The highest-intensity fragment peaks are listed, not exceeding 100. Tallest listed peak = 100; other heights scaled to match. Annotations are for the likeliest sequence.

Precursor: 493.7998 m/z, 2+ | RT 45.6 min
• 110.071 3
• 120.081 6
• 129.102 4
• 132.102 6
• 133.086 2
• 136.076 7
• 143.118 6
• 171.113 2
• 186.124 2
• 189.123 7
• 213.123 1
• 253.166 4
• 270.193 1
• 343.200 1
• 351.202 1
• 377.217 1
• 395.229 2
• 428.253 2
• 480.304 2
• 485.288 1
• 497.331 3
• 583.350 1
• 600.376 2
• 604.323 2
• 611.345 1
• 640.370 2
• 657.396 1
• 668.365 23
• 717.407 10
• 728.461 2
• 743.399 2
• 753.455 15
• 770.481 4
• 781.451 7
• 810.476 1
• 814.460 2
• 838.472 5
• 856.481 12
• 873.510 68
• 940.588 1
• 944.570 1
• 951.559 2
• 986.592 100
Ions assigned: y1 = 132.102 | y2 = 189.123 | y7 = 717.407 | y8 = 873.510 | b2 = 270.193 | b4 = 497.331 | b6++ = 343.200 | b8++ = 428.253 | y2-H2O = 171.113 | y8-NH3 = 856.481 | b2-NH3 = 253.166 | b4-NH3 = 480.304 | b5-NH3 = 611.345 | b6-NH3 = 668.365 | b7-NH3 = 781.451 | b8-NH3 = 838.472 | parent-NH3++ = 485.288 | parent = 986.592
Top hit: IRARMGIGL (prob. 0.99)
Calculated mass: 985.5855 Da
Intensity explained: 78%
Bonds covered: 6 of 8
Source protein: Melanoma-associated antigen D2 (MAGED2, Q9UNF1)

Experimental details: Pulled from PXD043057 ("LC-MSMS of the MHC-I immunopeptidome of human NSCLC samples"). The sample originates from Homo sapiens. The sample: material: lung tumor tissue; clinical group: non-small cell lung carcinoma; extract: MHC class I immunoprecipitation (W6/32), eluted peptides. No protease was added before measurement. For these measurements the instrument was orbitrap.